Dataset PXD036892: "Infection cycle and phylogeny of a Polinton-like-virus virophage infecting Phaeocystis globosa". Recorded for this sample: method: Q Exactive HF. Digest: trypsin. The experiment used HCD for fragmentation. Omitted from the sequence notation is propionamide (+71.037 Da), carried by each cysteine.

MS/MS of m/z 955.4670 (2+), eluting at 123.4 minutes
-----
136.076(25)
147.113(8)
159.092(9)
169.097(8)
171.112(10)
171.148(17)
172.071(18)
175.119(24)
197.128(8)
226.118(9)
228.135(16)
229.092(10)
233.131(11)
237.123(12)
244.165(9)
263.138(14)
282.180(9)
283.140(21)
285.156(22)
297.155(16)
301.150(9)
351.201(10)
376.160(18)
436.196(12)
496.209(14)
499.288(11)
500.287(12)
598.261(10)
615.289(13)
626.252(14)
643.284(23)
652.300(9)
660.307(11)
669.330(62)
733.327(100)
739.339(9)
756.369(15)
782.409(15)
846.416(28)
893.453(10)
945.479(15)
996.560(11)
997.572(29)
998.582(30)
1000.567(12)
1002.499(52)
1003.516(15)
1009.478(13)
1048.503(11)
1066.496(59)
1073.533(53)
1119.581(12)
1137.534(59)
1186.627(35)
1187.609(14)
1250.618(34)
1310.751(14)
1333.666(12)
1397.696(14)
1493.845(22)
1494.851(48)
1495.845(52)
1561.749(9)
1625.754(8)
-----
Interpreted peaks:
* 175.119 = y1 +R
* 436.196 = y3 +NM[Oxidation]
* 733.327 = y6 +PAE
* 846.416 = y7 +I
* 1009.478 = y8 +Y
* 1066.496 = y9 +G
* 1137.534 = y10 +A
* 1250.618 = y11 +L
* 1397.696 = y12 +F
* 756.369 = y13 2+ +N
* 1625.754 = y14 +N
* 172.071 = b2 +NG
* 285.156 = b3 +I
* 660.307 = b6 +NNF
* 669.330 = y6-CH4SO
* 782.409 = y7-CH4SO
* 945.479 = y8-CH4SO
* 1002.499 = y9-CH4SO
* 1073.533 = y10-CH4SO
* 1186.627 = y11-CH4SO
* 496.209 = b5-NH3
* 643.284 = b6-NH3
* 282.180 = IPA internal
* 376.160 = NNF internal
* 136.076 = imm Y
Suggested sequence: NGINNFLAGYIPAENM[Oxidation]R
Certainty: 99%
Competing matches: nothing close
Precursor error: +2.2 ppm
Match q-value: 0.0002
Source protein: ABC transporter domain-containing protein (PANT1444_LOCUS18711, A0A7S0NDG4)
Precursor neutral mass: 1908.919 Da